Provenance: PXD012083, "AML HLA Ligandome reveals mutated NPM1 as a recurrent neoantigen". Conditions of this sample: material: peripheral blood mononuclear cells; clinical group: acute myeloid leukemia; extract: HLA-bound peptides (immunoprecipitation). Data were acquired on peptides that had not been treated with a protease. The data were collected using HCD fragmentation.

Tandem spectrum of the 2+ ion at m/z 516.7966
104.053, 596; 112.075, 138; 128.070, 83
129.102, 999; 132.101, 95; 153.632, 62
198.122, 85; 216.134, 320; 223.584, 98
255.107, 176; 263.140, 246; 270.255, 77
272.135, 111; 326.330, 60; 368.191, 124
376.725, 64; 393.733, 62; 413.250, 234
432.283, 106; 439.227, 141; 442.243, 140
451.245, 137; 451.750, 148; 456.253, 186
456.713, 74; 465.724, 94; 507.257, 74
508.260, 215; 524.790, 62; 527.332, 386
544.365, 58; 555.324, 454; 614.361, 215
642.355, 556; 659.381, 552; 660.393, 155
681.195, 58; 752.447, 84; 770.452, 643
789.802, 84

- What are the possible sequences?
  - DRLAVSKML, probability 0.99

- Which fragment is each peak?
  - y1, 132.101
- y2, 263.140
- b2, 272.135
- b4, 456.253
- b5, 555.324
- b6, 642.355
- b7, 770.452
- b8++, 451.245
- b2-NH3, 255.107
- b3-NH3, 368.191
- b4-NH3, 439.227
- b7-H2O, 752.447
- b7-H2O++, 376.725
- b8-H2O++, 442.243
- a6, 614.361
- int SK-H2O, 198.122
- int SK, 216.134
- imm M, 104.053
- b8++ isotope, 451.750

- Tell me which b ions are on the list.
  b2, b4, b5, b6, b7 and b8.

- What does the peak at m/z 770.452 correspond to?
  m/z 770.452 is due to b7, that is, the first 7 residues (DRLAVSK), charge 1+.

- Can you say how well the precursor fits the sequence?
  The calculated m/z equals 516.7972; accordingly, the error equals -1.1 ppm.